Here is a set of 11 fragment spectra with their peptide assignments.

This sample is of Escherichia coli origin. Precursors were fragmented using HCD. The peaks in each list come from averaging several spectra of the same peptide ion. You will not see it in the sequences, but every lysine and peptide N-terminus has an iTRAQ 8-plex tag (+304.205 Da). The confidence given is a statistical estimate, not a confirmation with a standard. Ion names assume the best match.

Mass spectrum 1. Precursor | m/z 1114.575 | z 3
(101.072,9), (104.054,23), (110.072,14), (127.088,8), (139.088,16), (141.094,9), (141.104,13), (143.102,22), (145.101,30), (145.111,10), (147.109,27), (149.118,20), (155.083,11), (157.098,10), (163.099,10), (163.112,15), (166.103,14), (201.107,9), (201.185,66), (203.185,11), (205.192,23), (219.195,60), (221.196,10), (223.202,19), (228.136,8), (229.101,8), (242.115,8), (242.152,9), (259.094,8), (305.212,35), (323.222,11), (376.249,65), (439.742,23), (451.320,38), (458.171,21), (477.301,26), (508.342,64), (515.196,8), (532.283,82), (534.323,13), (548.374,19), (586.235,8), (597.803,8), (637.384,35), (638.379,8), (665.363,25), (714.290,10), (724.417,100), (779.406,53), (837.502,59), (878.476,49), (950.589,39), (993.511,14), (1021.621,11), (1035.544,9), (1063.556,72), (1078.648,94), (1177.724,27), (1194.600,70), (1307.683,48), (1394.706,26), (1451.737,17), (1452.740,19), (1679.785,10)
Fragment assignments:
724.417 → y4
1078.648 → y8
1063.556 → b8
1194.600 → b9
376.249 → b1
508.342 → y2
837.502 → y5
779.406 → b5
878.476 → b6
1307.683 → b10
950.589 → y6
451.320 → y1
637.384 → y3
305.212 → intact tag
1177.724 → y9
1394.706 → b11
477.301 → b2
665.363 → b4
104.054 → immonium M
458.171 → PMGGD internal
1452.740 → b12 iso1
1451.737 → b12
534.323 → b3
1021.621 → y7
155.083 → GP internal
157.098 → VG internal
242.152 → GAL internal
101.072 → immonium Q
201.107 → PM-CO internal
242.115 → SGP internal
638.379 → y3 iso1
586.235 → PMGGDQ internal
228.136 → QV internal
127.088 → GP-CO internal
229.101 → PM internal
Sequence: ATGMNVNAMLSGPMGGDQQVGALISEGK
Certainty: 0.99
Chemical formula: C126[13C]14H237N39[15N]2O46S3; Cleavages seen: 20 of 27

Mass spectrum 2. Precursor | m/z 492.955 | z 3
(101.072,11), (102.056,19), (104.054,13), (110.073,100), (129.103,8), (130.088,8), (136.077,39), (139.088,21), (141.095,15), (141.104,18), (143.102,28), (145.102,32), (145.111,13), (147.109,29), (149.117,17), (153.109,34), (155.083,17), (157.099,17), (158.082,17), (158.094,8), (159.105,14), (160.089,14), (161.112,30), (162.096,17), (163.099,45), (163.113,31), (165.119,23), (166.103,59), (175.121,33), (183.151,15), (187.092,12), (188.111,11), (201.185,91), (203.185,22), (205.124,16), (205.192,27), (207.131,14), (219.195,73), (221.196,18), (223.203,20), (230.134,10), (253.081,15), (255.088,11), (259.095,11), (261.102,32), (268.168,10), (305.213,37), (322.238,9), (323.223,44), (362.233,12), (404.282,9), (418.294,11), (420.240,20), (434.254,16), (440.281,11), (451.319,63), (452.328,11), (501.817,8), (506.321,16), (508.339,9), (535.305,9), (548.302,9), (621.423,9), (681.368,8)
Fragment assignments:
451.319 → y1
136.077 → immonium Y
305.213 → intact tag
102.056 → immonium E
434.254 → b1
452.328 → y1 iso1
535.305 → b2
621.423 → y3
Sequence: ETYTGVAK
Certainty: 0.90
Chemical formula: C52[13C]14H109N15[15N]2O20; Cleavages seen: 4 of 7

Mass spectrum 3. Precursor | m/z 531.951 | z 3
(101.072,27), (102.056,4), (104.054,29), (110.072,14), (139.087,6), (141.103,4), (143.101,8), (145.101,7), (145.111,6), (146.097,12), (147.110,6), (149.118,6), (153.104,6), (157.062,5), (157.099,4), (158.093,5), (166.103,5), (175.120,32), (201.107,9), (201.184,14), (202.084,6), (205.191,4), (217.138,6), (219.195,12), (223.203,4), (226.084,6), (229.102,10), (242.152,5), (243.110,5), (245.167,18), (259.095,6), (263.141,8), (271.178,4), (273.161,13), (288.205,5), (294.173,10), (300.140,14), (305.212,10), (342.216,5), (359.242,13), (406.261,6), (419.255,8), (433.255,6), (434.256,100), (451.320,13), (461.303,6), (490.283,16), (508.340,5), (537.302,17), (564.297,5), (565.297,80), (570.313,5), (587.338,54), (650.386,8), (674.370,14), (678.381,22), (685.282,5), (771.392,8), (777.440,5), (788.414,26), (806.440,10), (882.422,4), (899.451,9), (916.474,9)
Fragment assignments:
434.256 → b1
565.297 → b2
587.338 → y5
175.120 → y1
104.054 → immonium M
101.072 → immonium Q
788.414 → y7
678.381 → b3
537.302 → a2
490.283 → y4
674.370 → y6
300.140 → PMA internal
359.242 → y3
305.212 → intact tag
294.173 → y5^2
229.102 → PM internal
806.440 → b4
899.451 → y8-NH3
201.107 → PM-CO internal
916.474 → y8
771.392 → y7-NH3
650.386 → a3
202.084 → NS internal
406.261 → a1
158.093 → y1-NH3
570.313 → y5-NH3
288.205 → y2
342.216 → y3-NH3
242.152 → LQ internal
243.110 → QN internal
271.178 → y2-NH3
102.056 → immonium E
Sequence: EMLQNSPMALR
Certainty: 0.99
Chemical formula: C60[13C]7H116N19[15N]O20S2; Cleavages seen: 10 of 10

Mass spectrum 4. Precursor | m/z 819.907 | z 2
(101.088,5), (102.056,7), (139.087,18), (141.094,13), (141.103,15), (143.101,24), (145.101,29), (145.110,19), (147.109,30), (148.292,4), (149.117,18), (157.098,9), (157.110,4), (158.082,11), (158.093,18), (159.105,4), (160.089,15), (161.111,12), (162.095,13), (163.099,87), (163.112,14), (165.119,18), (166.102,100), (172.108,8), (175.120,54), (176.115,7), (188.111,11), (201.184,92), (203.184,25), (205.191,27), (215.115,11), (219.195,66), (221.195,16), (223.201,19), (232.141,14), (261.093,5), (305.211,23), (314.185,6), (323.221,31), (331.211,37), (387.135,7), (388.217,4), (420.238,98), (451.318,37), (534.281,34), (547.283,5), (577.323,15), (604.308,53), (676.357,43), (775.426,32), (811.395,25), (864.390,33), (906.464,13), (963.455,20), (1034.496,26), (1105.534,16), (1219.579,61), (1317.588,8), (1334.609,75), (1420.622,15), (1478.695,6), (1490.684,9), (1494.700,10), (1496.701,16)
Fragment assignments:
420.238 → b1
1219.579 → y12
175.120 → y1
604.308 → y6
676.357 → b4
331.211 → y3
534.281 → b2
864.390 → y8
775.426 → b5
1034.496 → y10
811.395 → precursor-NH3^2
305.211 → intact tag
963.455 → y9
158.093 → y1-NH3
1105.534 → y11
577.323 → a3
232.141 → y2
906.464 → b6
215.115 → y2-NH3
102.056 → immonium E
314.185 → y3-NH3
547.283 → y5
157.110 → y1-H2O
Sequence: DNAAVMEGSEVGR
Certainty: 0.99
Chemical formula: C59[13C]7H111N20[15N]O25S; Cleavages seen: 11 of 12

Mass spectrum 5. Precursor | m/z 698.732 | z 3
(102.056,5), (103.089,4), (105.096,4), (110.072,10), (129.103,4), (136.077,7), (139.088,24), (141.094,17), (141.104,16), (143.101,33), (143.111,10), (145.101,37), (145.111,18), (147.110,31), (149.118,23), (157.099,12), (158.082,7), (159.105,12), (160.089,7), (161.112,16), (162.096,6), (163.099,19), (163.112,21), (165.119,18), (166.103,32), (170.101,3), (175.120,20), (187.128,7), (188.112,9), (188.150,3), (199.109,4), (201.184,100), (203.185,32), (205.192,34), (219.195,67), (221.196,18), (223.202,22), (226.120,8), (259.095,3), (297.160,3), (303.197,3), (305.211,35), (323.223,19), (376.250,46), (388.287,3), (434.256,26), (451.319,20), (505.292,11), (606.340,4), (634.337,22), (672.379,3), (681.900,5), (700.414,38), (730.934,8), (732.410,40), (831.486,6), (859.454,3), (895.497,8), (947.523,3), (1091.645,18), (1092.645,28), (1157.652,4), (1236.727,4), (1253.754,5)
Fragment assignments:
732.410 → y6
305.211 → intact tag
434.256 → b1
634.337 → b3
175.120 → y1
505.292 → b2
730.934 → y10^2
136.077 → immonium Y
681.900 → b7^2
102.056 → immonium E
606.340 → a3
859.454 → b5
Sequence: EAEPQAKPPTVYR
Certainty: 0.90
Chemical formula: C80[13C]14H152N24[15N]2O27; Cleavages seen: 6 of 12

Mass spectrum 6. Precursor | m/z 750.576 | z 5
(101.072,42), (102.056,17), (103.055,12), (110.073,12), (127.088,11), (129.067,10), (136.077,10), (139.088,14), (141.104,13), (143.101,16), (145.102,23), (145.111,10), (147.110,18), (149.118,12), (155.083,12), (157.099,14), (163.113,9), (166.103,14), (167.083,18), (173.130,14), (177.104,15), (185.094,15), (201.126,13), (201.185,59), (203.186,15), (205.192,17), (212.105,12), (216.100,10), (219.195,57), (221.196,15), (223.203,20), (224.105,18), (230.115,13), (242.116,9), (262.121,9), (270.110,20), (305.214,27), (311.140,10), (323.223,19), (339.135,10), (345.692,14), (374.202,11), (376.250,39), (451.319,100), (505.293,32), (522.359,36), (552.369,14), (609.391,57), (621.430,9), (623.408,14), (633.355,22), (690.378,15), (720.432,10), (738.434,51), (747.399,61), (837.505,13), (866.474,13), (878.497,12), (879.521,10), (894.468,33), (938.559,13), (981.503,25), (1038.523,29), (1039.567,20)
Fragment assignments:
451.319 → y1
747.399 → b5
609.391 → y3
738.434 → y4
101.072 → immonium Q
376.250 → b1
522.359 → y2
894.468 → b6
505.293 → b2
1038.523 → b8
305.214 → intact tag
981.503 → b7
633.355 → b3
270.110 → GPN(+0.98) internal
224.105 → SGP-H2O internal
167.083 → PS-H2O internal
102.056 → immonium E
690.378 → b4
185.094 → PS internal
157.099 → PS-CO internal
173.130 → VT-CO internal
837.505 → y5
866.474 → a6
938.559 → y6
230.115 → TQ internal
201.126 → VT internal
212.105 → TQ-H2O internal
155.083 → GP internal
127.088 → GP-CO internal
720.432 → y4-H2O
129.067 → AG internal
216.100 → QS internal
242.116 → SGP internal
262.121 → GGF internal
Sequence: AEQGGFSGPSATQSQAGGFQGPN(+0.98)GSVTTVESAK
Certainty: 0.90
Chemical formula: C145[13C]14H250N44[15N]2O58; Cleavages seen: 14 of 32

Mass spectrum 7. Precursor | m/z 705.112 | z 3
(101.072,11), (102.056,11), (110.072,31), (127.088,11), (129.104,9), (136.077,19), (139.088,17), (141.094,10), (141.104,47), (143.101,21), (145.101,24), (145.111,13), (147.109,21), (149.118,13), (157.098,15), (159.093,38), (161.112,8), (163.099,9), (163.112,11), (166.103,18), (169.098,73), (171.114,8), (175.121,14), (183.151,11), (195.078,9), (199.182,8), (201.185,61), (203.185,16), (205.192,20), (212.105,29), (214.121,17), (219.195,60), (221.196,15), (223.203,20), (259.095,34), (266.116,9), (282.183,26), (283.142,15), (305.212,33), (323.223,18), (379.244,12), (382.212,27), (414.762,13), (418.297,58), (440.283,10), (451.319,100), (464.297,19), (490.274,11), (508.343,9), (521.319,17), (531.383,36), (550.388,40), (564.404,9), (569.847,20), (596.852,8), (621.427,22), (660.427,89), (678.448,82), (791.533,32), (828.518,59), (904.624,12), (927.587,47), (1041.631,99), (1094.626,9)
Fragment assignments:
451.319 → y1
1041.631 → b7
660.427 → b3
678.448 → y4
828.518 → b5
418.297 → b1
927.587 → b6
550.388 → y2
531.383 → b2
305.212 → intact tag
791.533 → y5
382.212 → PAVN internal
282.183 → PAL internal
621.427 → y3
283.142 → NPA internal
904.624 → y6
102.056 → immonium E
Sequence: IIEPAVNPALIGAVK
Certainty: 0.99
Chemical formula: C84[13C]14H169N23[15N]2O25; Cleavages seen: 12 of 14

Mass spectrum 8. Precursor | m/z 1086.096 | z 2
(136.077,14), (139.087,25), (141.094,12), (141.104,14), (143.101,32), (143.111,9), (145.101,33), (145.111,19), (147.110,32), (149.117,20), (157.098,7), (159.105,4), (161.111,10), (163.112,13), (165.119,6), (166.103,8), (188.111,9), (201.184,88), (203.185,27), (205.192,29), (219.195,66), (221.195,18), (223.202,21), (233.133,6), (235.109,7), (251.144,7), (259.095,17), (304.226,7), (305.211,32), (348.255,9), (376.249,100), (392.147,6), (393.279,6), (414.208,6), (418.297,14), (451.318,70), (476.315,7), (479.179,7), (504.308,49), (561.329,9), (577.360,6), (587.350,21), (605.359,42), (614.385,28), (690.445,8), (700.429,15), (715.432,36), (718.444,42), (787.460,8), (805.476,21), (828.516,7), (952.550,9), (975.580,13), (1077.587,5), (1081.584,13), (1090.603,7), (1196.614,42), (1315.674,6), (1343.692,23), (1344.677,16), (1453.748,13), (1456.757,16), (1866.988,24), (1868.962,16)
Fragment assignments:
376.249 → b1
451.318 → y1
504.308 → b2
605.359 → b3
718.444 → b4
1196.614 → b8
715.432 → y3
305.211 → intact tag
614.385 → y2
1343.692 → b9
805.476 → b5
587.350 → b3-H2O
1344.677 → b9 iso1
1456.757 → b10
700.429 → b4-H2O
136.077 → immonium Y
1081.584 → b7
1453.748 → y9
975.580 → y5
952.550 → b6
348.255 → a1
787.460 → b5-H2O
690.445 → a4
476.315 → a2
235.109 → SF internal
1090.603 → y6
479.179 → SFED internal
828.516 → y4
1315.674 → a9
392.147 → FED internal
577.360 → a3
1077.587 → precursor-NH3^2
Sequence: AQTISFEDFITYK
Certainty: 0.99
Chemical formula: C87[13C]14H155N21[15N]2O29; Cleavages seen: 12 of 12

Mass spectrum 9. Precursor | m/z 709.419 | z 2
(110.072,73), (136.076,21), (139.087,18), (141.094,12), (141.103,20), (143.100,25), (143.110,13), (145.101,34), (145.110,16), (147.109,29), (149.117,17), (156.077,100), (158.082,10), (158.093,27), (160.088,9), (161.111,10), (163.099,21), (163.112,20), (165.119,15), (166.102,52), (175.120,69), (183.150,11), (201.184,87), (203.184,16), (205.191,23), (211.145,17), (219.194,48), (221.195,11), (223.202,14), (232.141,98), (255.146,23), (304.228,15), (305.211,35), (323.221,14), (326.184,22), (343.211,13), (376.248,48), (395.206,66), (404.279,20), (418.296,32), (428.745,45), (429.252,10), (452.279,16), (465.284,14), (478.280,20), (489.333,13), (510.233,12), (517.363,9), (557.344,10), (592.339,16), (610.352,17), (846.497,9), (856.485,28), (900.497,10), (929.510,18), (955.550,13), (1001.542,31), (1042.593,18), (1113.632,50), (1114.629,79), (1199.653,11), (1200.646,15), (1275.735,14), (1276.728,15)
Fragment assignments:
175.120 → y1
376.248 → b1
305.211 → intact tag
158.093 → y1-NH3
326.184 → y3-NH3
1042.593 → y10
929.510 → y9
343.211 → y3
489.333 → b2
557.344 → y5
Sequence: ALSVGETLPAR
Certainty: 0.90
Chemical formula: C55[13C]7H108N17[15N]O19; Cleavages seen: 5 of 10

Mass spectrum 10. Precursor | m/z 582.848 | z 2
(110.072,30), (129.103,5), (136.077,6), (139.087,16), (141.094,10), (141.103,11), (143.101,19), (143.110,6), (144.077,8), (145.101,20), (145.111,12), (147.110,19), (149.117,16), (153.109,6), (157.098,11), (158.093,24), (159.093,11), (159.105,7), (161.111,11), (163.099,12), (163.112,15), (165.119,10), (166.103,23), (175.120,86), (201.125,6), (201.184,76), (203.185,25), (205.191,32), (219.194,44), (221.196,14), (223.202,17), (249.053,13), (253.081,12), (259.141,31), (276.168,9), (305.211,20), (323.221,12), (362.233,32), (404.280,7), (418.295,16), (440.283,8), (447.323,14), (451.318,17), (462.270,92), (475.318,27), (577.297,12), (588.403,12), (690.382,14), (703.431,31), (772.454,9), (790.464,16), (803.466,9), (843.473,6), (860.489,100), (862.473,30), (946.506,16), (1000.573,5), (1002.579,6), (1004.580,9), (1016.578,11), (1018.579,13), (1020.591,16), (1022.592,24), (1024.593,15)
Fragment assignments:
462.270 → y4
175.120 → y1
362.233 → b1
259.141 → y2-NH3
703.431 → b4
475.318 → b2
158.093 → y1-NH3
305.211 → intact tag
790.464 → b5
690.382 → y6
447.323 → a2
588.403 → b3
577.297 → y5
772.454 → b5-H2O
803.466 → y7
276.168 → y2
Sequence: GLLDSVTR
Certainty: 0.99
Chemical formula: C43[13C]7H89N14[15N]O16; Cleavages seen: 7 of 7

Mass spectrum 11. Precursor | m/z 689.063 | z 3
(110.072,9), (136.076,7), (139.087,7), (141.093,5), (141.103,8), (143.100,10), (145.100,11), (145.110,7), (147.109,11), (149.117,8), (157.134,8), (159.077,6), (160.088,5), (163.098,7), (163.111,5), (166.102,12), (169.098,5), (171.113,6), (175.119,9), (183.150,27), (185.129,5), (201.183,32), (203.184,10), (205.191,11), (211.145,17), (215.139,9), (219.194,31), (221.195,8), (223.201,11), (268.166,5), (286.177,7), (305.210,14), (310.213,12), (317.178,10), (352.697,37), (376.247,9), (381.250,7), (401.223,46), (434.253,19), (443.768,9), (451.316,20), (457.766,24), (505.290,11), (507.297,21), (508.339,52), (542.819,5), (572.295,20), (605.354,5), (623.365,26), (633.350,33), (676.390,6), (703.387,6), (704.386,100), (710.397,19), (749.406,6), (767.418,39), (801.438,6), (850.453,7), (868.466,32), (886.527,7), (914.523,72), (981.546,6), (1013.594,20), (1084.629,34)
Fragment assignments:
704.386 → b4
914.523 → b6
508.339 → y2
767.418 → y5
1084.629 → b8
633.350 → b3
868.466 → y6
183.150 → PI-CO internal
623.365 → y3
451.316 → y1
1013.594 → b7
710.397 → y4
434.253 → b1
211.145 → PI internal
305.210 → intact tag
310.213 → PIV internal
505.290 → b2
215.139 → IT internal
157.134 → AI-CO internal
141.103 → AP-CO internal
381.250 → APIV internal
286.177 → AIT internal
886.527 → a6
850.453 → y6-H2O
676.390 → a4
159.077 → TG internal
749.406 → y5-H2O
801.438 → b5
981.546 → y7
171.113 → VA internal
169.098 → AP internal
185.129 → AI internal
268.166 → AIT-H2O internal
605.354 → a3
Sequence: EAQAPIVAITGSN(+0.98)GK
Certainty: 0.99
Chemical formula: C76[13C]14H153N23[15N]2O29; Cleavages seen: 14 of 14